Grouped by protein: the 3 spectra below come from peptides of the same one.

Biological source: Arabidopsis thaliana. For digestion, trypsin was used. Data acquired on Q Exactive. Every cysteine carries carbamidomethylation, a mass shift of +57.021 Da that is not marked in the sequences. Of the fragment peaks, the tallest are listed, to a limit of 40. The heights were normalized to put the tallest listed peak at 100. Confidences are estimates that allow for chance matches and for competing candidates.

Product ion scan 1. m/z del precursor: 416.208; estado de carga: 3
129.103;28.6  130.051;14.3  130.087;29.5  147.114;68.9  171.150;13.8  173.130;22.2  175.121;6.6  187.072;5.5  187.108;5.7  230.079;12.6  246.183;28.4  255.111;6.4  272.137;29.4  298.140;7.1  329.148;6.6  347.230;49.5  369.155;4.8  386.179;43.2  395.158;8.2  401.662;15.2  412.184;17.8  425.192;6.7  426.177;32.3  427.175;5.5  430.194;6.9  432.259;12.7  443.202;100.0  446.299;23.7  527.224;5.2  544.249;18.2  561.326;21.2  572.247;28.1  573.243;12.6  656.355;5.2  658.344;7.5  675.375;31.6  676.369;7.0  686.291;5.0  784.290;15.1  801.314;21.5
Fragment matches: [(147.114, "y1"), (246.183, "y2"), (347.230, "y3"), (446.299, "y4"), (561.326, "y5"), (675.375, "y6"), (272.137, "b2"), (386.179, "b3"), (443.202, "b4"), (572.247, "b5"), (686.291, "b6"), (801.314, "b7"), (129.103, "y1-18"), (130.087, "y1-17"), (658.344, "y6-17"), (255.111, "b2-17"), (369.155, "b3-17"), (425.192, "b4-18"), (426.177, "b4-17"), (784.290, "b7-17"), (544.249, "a5"), (187.072, "internal GE"), (230.079, "internal DN"), (329.148, "internal NDV"), (430.194, "internal NDVT")]
Possible sequences:
1. RDNGENDVTVK | 99%

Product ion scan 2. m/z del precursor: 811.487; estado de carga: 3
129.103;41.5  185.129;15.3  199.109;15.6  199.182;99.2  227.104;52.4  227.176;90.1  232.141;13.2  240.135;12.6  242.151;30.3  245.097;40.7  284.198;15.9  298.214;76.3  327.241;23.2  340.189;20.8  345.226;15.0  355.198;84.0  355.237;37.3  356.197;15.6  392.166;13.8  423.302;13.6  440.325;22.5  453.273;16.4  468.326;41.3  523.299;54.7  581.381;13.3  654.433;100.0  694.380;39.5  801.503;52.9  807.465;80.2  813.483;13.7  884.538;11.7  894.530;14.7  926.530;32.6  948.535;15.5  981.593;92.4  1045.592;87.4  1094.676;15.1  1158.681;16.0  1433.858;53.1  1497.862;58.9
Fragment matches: [(232.141, "y2"), (345.226, "y3"), (654.433, "y6"), (801.503, "y7"), (948.535, "y8"), (1045.592, "y9"), (523.299, "y9(2+)"), (1158.681, "y10"), (1497.862, "y13"), (813.483, "y14(2+)"), (926.530, "y16(2+)"), (227.176, "b2"), (298.214, "b3"), (468.326, "b5"), (884.538, "y8-64"), (981.593, "y9-64"), (1094.676, "y10-64"), (1433.858, "y13-64"), (894.530, "y16-64(2+)"), (807.465, "b15-18(2+)"), (199.182, "a2"), (440.325, "a5"), (185.129, "internal IA"), (199.109, "internal PE-28"), (227.104, "internal PE"), (242.151, "internal ALG"), (245.097, "internal PM[+15.9949]"), (284.198, "internal LGL"), (340.189, "internal LPE"), (355.198, "internal PEK"), (355.237, "internal IALG"), (392.166, "internal PM[+15.9949]F"), (423.302, "internal PLVL"), (453.273, "internal PLEL"), (694.380, "internal PEKPLE")]
Possible sequences:
1. LIALGLPEKPLELPM[+15.9949]FPLVLGR | 99%

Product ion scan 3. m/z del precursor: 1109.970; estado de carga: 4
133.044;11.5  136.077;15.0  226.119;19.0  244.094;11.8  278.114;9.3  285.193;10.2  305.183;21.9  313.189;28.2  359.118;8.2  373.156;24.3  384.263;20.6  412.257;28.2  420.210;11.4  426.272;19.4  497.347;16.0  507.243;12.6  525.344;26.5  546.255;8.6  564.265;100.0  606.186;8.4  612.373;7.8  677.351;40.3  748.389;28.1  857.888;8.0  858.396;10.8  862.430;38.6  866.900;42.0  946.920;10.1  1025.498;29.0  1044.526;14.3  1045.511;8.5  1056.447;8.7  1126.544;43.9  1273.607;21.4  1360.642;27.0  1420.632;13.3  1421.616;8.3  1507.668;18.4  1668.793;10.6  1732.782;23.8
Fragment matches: [(305.183, "y3"), (420.210, "y4"), (507.243, "y5"), (564.265, "y6"), (677.351, "y7"), (748.389, "y8"), (862.430, "y9"), (1025.498, "y10"), (1126.544, "y11"), (1273.607, "y12"), (1360.642, "y13"), (1732.782, "y16"), (866.900, "y16(2+)"), (946.920, "y17(2+)"), (313.189, "b4"), (412.257, "b5"), (525.344, "b6"), (612.373, "b7"), (1044.526, "b11"), (1420.632, "b14"), (1507.668, "b15"), (546.255, "y6-18"), (1668.793, "y16-64"), (857.888, "y16-18(2+)"), (858.396, "y16-17(2+)"), (285.193, "a4"), (384.263, "a5"), (497.347, "a6"), (226.119, "internal PQ"), (244.094, "internal DQ"), (278.114, "internal NY"), (373.156, "internal PQM[+15.9949]"), (133.044, "Imm-C(cam)"), (136.077, "Imm-Y")]
Possible sequences:
1. VGVGVISGSCQSCESCDQDLENYCPQM[+15.9949]SFTYNAIGSDGTK | 99%

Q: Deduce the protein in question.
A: Probable cinnamyl alcohol dehydrogenase 9 (CAD9, P42734).

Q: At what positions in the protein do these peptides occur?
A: RDNGENDVTVK (33-43), VGVGVISGSCQSCESCDQDLENYCPQMSFTYNAIGSDGTK (94-133), LIALGLPEKPLELPMFPLVLGR (274-295).

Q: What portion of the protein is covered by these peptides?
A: 20%, that is 73 of 360 residues.